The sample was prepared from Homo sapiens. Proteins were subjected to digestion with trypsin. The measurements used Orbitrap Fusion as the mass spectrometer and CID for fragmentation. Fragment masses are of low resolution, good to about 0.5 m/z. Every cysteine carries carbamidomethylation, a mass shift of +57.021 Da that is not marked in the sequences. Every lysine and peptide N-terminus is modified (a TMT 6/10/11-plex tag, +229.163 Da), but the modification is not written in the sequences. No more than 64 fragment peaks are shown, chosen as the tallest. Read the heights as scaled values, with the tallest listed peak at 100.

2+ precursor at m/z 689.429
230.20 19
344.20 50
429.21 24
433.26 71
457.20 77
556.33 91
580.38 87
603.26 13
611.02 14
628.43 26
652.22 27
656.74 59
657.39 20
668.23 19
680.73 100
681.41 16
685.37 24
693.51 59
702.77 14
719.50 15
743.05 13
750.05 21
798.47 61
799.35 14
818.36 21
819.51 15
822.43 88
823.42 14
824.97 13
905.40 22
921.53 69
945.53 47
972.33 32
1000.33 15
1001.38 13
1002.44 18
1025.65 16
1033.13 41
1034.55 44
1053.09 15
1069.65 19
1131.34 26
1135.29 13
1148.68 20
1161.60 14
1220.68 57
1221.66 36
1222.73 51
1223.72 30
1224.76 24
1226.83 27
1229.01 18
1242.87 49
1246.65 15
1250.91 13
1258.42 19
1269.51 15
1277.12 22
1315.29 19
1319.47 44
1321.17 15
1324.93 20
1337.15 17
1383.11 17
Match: NLVELFGK (confidence 99%)
Mods: only the fixed ones | Calculated mass: 1376.8433 Da | From protein: Integral membrane protein 2A (ITM2A, O43736) | Residues: 175-182 | Taxon: Homo sapiens | Observed mass: 1376.843 Da | Stretches of unproven order: none
Peak labels: 433.26 is y2+ +GK, 580.38 is y3+ +F, 693.51 is y4+ +L, 822.43 is y5+ +E, 921.53 is y6+ +V, 1034.55 is y7+ +L, 344.20 is b1+ +N, 457.20 is b2+ +L, 556.33 is b3+ +V, 685.37 is b4+ +E, 798.47 is b5+ +L, 945.53 is b6+ +F, 1002.44 is b7+ +G, 429.21 is a2+, 657.39 is a4+, 680.73 is p-H2O++, 799.35 is b5+ M+1, 823.42 is y5+ M+1